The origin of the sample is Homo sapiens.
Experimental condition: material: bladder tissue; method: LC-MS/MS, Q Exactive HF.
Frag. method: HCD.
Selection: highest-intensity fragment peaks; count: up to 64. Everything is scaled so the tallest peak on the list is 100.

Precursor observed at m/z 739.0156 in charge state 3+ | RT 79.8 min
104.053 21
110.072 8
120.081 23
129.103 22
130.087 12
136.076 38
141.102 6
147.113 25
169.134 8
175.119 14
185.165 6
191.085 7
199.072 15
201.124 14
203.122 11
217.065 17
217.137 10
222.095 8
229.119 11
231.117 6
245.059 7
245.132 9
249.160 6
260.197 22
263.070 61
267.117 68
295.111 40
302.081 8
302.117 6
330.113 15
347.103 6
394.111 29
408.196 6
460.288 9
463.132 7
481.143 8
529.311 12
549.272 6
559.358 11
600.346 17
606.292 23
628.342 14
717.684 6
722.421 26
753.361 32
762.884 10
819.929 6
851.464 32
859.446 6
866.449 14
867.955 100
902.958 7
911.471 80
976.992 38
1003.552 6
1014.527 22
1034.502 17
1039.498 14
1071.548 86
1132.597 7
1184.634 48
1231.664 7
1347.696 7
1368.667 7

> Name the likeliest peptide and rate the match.
M(ox)DMSPLRPQNYLFGC(cam)ELK
Confidence: near certain
Not ruled out: none found

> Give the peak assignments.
[(104.05, "immonium M"), (120.08, "immonium F"), (129.10, "y1-H2O"), (130.09, "y1-NH3"), (136.08, "immonium Y"), (147.11, "y1"), (199.07, "b2-CH4SO"), (245.06, "b2-H2O"), (260.20, "y2"), (263.07, "b2"), (330.11, "b3-CH4SO"), (347.10, "int(GC(cam)E)"), (394.11, "b3"), (463.13, "b4-H2O"), (481.14, "b4"), (549.27, "y4"), (606.29, "y5"), (717.68, "prec-CH4SO+++"), (753.36, "y6"), (762.88, "y12++"), (859.45, "y14-NH3++"), (866.45, "y7"), (867.96, "y14++"), (902.96, "y15-NH3++"), (911.47, "y15++"), (976.99, "y16++"), (1034.50, "y17++"), (1368.67, "y11")]